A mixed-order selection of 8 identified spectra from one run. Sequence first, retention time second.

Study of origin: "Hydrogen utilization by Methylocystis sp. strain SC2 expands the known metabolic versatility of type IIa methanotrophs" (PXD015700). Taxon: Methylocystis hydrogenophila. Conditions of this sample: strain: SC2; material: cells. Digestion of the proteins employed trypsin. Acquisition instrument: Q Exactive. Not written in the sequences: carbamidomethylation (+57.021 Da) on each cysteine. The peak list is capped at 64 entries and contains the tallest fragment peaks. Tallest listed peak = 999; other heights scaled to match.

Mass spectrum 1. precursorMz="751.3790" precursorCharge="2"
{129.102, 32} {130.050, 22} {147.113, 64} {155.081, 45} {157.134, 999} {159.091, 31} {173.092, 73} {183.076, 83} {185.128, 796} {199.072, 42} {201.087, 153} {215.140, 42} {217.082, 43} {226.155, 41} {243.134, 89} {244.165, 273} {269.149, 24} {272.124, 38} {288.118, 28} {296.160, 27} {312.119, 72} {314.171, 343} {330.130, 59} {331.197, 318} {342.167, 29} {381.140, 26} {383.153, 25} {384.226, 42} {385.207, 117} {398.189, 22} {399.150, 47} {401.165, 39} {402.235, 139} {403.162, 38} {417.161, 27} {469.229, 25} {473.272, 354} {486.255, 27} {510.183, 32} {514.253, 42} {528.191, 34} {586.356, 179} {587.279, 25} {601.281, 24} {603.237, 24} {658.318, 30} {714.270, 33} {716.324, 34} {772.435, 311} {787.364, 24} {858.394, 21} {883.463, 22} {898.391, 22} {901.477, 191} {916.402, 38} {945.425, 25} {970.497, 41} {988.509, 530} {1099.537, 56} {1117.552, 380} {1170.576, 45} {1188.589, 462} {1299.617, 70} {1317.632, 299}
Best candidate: ALEAESEWIAASPK [almost certain]
Peak labels:
m/z 157.134: a2+
m/z 185.128: b2+
m/z 988.509: y9+
m/z 1188.589: y11+
m/z 1117.552: y10+
m/z 473.272: y5+
m/z 314.171: b3+
m/z 331.197: y3+
m/z 772.435: y7+
m/z 1317.632: y12+
m/z 244.165: y2+
m/z 901.477: y8+
m/z 586.356: y6+
m/z 201.087: internal EA
m/z 402.235: y4+
m/z 385.207: b4+
m/z 243.134: internal LE
m/z 183.076: internal EA-H2O
m/z 173.092: internal EA-CO
m/z 312.119: internal EAE-H2O
m/z 1299.617: y12-H2O+
m/z 147.113: y1+
m/z 330.130: internal EAE
m/z 1099.537: y10-H2O+
m/z 1170.576: y11-H2O+
m/z 217.082: internal ES
m/z 514.253: b5+
m/z 199.072: internal ES-H2O
m/z 384.226: y4-H2O+
m/z 215.140: internal LE-CO
m/z 226.155: y2-H2O+
m/z 970.497: y9-H2O+
m/z 403.162: internal SEW
m/z 916.402: b8+
m/z 129.102: y1-H2O+
m/z 159.091: immonium W
m/z 288.118: internal AES
m/z 296.160: b3-H2O+
m/z 486.255: a5+
m/z 417.161: internal EAES
m/z 601.281: b6+
m/z 883.463: y8-H2O+
m/z 898.391: b8-H2O+
tR = 65.1 min

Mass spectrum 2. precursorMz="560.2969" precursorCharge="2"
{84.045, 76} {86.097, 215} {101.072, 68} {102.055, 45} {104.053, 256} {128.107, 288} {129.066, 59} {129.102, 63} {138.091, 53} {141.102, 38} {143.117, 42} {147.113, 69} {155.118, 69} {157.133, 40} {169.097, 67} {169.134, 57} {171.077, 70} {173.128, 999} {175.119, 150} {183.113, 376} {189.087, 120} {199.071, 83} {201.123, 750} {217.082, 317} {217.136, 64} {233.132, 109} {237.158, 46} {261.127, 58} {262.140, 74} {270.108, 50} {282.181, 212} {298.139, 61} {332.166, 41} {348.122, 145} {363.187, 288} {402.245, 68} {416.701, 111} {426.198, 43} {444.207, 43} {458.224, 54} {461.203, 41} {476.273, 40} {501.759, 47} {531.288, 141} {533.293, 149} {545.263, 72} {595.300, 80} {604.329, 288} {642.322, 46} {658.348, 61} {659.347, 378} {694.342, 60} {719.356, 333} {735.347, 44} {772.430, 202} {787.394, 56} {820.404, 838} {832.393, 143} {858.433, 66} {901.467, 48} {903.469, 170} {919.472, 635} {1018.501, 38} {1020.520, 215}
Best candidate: VTVTDAGITDK [almost certain]
Peak labels:
m/z 173.128: a2+
m/z 820.404: y8+
m/z 201.123: b2+
m/z 919.472: y9+
m/z 183.113: b2-H2O+
m/z 719.356: y7+
m/z 217.082: internal TD
m/z 363.187: y3+
m/z 604.329: y6+
m/z 1020.520: y10+
m/z 86.097: immonium L/I
m/z 282.181: b3-H2O+
m/z 533.293: y5+
m/z 189.087: internal TD-CO
m/z 199.071: internal TD-H2O
m/z 262.140: y2+
m/z 147.113: y1+
m/z 101.072: internal AG-CO
m/z 129.102: y1-H2O+
m/z 129.066: internal AG
m/z 901.467: y9-H2O+
m/z 501.759: y10-H2O++
m/z 476.273: y4+
tR = 37.8 min

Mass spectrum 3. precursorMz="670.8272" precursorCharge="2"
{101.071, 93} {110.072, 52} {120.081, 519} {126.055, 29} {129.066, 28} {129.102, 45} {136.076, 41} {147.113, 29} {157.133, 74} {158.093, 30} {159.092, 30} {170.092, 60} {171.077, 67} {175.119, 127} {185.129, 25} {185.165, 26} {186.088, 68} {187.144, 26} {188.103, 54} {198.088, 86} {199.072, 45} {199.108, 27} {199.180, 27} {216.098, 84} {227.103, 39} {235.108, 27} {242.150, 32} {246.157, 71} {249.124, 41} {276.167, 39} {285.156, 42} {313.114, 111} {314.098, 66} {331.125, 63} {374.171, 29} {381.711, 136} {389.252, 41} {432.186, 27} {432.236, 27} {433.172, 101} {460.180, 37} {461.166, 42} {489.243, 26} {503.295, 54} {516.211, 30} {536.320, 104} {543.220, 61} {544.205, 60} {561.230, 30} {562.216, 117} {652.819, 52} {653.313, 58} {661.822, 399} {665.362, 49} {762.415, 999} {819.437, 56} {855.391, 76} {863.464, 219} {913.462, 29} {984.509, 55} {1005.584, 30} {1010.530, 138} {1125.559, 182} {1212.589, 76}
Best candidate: QSDFTPEFLTR [almost certain]
Peak labels:
m/z 762.415: y6+
m/z 120.081: immonium F
m/z 661.822: precursor-H2O++
m/z 863.464: y7+
m/z 1125.559: y9+
m/z 1010.530: y8+
m/z 381.711: y6++
m/z 175.119: y1+
m/z 562.216: b5-NH3+
m/z 313.114: b3-H2O+
m/z 536.320: y4+
m/z 101.071: a1+
m/z 198.088: b2-H2O+
m/z 216.098: b2+
m/z 1212.589: y10+
m/z 314.098: b3-NH3+
m/z 331.125: b3+
m/z 188.103: a2+
m/z 665.362: y5+
m/z 199.072: b2-NH3+
m/z 461.166: b4-NH3+
m/z 389.252: y3+
m/z 249.124: internal FT
m/z 227.103: internal PE
m/z 276.167: y2+
m/z 460.180: b4-H2O+
m/z 561.230: b5-H2O+
m/z 158.093: y1-NH3+
m/z 374.171: internal PEF
m/z 432.236: y7++
m/z 199.108: internal TP
tR = 72.6 min

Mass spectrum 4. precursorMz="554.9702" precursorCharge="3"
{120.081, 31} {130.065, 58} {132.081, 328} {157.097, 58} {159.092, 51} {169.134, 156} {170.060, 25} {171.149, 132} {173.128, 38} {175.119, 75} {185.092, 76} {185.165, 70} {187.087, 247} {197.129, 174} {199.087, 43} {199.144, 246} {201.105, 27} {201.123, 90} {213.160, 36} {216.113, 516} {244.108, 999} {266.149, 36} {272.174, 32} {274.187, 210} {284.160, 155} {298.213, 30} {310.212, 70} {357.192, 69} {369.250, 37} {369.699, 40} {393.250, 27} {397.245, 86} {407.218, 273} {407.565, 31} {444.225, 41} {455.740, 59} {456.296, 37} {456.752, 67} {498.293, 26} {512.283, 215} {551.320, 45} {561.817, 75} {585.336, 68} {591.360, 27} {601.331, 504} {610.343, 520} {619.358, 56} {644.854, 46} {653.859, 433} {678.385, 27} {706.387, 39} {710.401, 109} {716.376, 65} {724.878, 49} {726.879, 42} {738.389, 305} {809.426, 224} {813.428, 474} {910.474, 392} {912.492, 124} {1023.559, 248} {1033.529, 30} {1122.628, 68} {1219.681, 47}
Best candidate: GWISPVLTAHPTEVR [almost certain]
Peak labels:
m/z 244.108: b2+
m/z 610.343: y11++
m/z 216.113: a2+
m/z 601.331: y5+
m/z 653.859: y12++
m/z 910.474: y8+
m/z 738.389: y6+
m/z 1023.559: y9+
m/z 809.426: y7+
m/z 512.283: y9++
m/z 274.187: y2+
m/z 197.129: internal PV
m/z 169.134: internal PV-CO
m/z 284.160: internal SPV
m/z 710.401: y13++
m/z 201.123: internal IS
m/z 397.245: internal ISPV
m/z 185.092: internal SP
m/z 561.817: y10++
m/z 175.119: y1+
m/z 310.212: internal PVL
m/z 185.165: internal VL-CO
m/z 357.192: b3+
m/z 1122.628: y10+
m/z 455.740: y8++
m/z 157.097: internal SP-CO
m/z 619.358: internal PVLTAH
m/z 159.092: immonium W
m/z 1219.681: y11+
m/z 644.854: y12-H2O++
m/z 444.225: b4+
m/z 369.699: y6++
m/z 173.128: internal IS-CO
m/z 266.149: internal SPV-H2O
m/z 213.160: internal VL
Likely also present: VVVPMEALPR/2 at m/z 555.82, with b2+ 199.144, y2+ 272.174, b3+ 298.213, y4+ 456.296, y5+ 585.336, y6+ 716.376, y7+ 813.428, y8+ 912.492
tR = 70.2 min

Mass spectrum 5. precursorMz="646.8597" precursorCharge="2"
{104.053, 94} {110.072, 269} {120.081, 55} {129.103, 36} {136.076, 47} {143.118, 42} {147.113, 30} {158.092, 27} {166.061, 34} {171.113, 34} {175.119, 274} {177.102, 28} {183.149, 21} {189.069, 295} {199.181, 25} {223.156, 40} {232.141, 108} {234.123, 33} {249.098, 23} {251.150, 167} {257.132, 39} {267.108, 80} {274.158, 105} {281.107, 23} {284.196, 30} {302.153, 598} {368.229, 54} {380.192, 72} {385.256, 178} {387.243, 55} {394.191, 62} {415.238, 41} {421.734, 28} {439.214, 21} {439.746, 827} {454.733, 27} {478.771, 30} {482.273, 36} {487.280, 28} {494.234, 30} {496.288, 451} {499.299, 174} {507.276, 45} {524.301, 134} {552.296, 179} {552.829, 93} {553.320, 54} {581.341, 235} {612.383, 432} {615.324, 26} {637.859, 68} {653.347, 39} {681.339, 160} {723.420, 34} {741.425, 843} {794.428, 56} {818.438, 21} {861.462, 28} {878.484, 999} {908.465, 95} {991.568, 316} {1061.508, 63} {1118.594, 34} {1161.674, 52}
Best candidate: MGILHEINPIR [almost certain]
Peak labels:
m/z 878.484: y7+
m/z 741.425: y6+
m/z 439.746: y7++
m/z 302.153: b3+
m/z 496.288: y8++
m/z 612.383: y5+
m/z 991.568: y8+
m/z 189.069: b2+
m/z 175.119: y1+
m/z 110.072: immonium H
m/z 581.341: y10++
m/z 552.296: b5+
m/z 385.256: y3+
m/z 499.299: y4+
m/z 251.150: internal LH
m/z 681.339: b6+
m/z 524.301: a5+
m/z 274.158: a3+
m/z 908.465: b8+
m/z 104.053: immonium M
m/z 552.829: y9++
m/z 267.108: internal HE
m/z 380.192: internal LHE
m/z 637.859: precursor-H2O++
m/z 794.428: b7+
m/z 387.243: a4+
m/z 368.229: y3-NH3+
m/z 1161.674: y10+
m/z 143.118: internal GI-CO
m/z 415.238: b4+
m/z 223.156: internal LH-CO
m/z 653.347: a6+
m/z 482.273: y4-NH3+
m/z 723.420: y6-H2O+
m/z 1118.594: b10+
m/z 171.113: internal GI
m/z 494.234: internal HEIN
m/z 284.196: internal GIL
m/z 487.280: y8-H2O++
m/z 861.462: y7-NH3+
m/z 454.733: b8++
m/z 158.092: y1-NH3+
m/z 249.098: internal HE-H2O
tR = 64.1 min

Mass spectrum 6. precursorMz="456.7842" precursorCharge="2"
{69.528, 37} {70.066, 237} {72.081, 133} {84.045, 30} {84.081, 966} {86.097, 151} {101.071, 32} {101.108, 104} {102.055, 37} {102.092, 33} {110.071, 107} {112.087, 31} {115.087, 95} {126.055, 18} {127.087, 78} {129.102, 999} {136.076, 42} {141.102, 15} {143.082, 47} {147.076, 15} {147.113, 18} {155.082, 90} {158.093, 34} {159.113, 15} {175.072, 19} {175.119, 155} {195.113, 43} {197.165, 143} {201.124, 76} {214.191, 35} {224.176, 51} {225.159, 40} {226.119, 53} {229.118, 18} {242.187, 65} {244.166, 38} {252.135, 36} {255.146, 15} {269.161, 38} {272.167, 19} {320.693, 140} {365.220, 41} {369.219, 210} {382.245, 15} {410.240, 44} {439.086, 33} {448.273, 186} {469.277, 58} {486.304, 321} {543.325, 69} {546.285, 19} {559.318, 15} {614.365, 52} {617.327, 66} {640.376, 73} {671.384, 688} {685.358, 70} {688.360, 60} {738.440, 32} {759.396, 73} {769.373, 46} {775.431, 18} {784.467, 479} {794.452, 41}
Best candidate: KLGQPTLR [almost certain]
Peak labels:
m/z 84.081: immonium K-NH3
m/z 671.384: y6+
m/z 784.467: y7+
m/z 486.304: y4+
m/z 70.066: immonium P
m/z 448.273: precursor-NH3++
m/z 175.119: y1+
m/z 86.097: immonium L/I
m/z 101.108: a1+
m/z 242.187: b2+
m/z 469.277: y4-NH3+
m/z 614.365: y5+
m/z 224.176: b2-H2O+
m/z 410.240: b4-NH3+
m/z 225.159: b2-NH3+
m/z 214.191: a2+
m/z 158.093: y1-NH3+
m/z 101.071: immonium Q
m/z 112.087: immonium R-NH3
m/z 84.045: immonium Q-NH3
tR = 23.3 min

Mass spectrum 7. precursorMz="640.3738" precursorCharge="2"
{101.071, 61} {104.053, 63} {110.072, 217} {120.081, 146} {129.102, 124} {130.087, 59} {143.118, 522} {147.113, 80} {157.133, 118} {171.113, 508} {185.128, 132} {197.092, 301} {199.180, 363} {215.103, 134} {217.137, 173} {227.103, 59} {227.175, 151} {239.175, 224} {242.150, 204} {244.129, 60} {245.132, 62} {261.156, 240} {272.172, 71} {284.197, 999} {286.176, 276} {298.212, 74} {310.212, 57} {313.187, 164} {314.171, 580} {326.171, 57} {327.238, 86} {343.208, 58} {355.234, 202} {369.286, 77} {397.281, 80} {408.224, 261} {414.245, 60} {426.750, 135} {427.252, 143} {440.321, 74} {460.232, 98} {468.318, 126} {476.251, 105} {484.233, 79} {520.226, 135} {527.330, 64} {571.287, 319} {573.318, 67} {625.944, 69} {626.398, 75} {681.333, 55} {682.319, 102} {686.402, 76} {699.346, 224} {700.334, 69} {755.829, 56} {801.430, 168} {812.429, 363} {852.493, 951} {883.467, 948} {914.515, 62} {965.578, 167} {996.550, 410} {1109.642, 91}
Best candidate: GLLIALQYFNK [almost certain]
Peak labels:
m/z 284.197: b3+
m/z 883.467: y7+
m/z 143.118: a2+
m/z 171.113: b2+
m/z 996.550: y8+
m/z 199.180: internal LL-CO
m/z 812.429: y6+
m/z 571.287: y4+
m/z 408.224: y3+
m/z 261.156: y2+
m/z 699.346: y5+
m/z 242.150: internal LQ
m/z 313.187: internal ALQ
m/z 227.175: internal LL
m/z 120.081: immonium F
m/z 185.128: internal IA
m/z 468.318: b5+
m/z 129.102: y1-H2O+
m/z 157.133: internal IA-CO
m/z 476.251: internal ALQY
m/z 682.319: y5-NH3+
m/z 1109.642: y9+
m/z 147.113: y1+
m/z 397.281: b4+
m/z 369.286: a4+
m/z 298.212: internal LIA
m/z 440.321: a5+
m/z 101.071: immonium Q
m/z 244.129: y2-NH3+
m/z 130.087: y1-NH3+
tR = 101.4 min

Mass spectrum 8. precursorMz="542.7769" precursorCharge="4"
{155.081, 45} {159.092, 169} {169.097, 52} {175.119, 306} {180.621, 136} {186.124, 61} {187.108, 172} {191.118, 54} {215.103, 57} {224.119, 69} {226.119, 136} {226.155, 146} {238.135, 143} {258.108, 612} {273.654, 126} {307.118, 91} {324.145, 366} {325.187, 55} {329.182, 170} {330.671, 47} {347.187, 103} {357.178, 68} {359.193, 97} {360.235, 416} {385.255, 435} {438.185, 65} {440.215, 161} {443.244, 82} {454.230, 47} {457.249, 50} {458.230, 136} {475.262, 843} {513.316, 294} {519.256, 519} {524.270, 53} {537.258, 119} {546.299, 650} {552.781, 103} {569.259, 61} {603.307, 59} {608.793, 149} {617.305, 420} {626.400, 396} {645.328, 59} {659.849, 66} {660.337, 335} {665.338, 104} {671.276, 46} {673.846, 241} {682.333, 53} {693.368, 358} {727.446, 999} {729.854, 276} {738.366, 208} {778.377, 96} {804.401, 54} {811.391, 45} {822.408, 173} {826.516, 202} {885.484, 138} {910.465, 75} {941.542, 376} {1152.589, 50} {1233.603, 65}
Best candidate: WHNVKPQVDEIEFADGKR [almost certain]
Peak labels:
m/z 475.262: y4+
m/z 546.299: y5+
m/z 617.305: b10++
m/z 360.235: y3+
m/z 324.145: b2+
m/z 693.368: y6+
m/z 175.119: y1+
m/z 729.854: b12-NH3++
m/z 673.846: b11++
m/z 738.366: b12++
m/z 822.408: y7+
m/z 187.108: internal VD-CO
m/z 159.092: y4+++
m/z 440.215: internal PQVD
m/z 608.793: b10-NH3++
m/z 226.155: internal KP
m/z 238.135: y4++
m/z 226.119: internal PQ
m/z 180.621: y3++
m/z 273.654: y5++
m/z 537.258: b4+
m/z 347.187: y6++
m/z 552.781: b9++
m/z 438.185: b3+
m/z 1233.603: b10+
m/z 569.259: internal PQVDE
m/z 186.124: internal GK
m/z 215.103: internal VD
m/z 325.187: internal PQV
m/z 804.401: y7-H2O+
m/z 457.249: y4-H2O+
tR = 49.1 min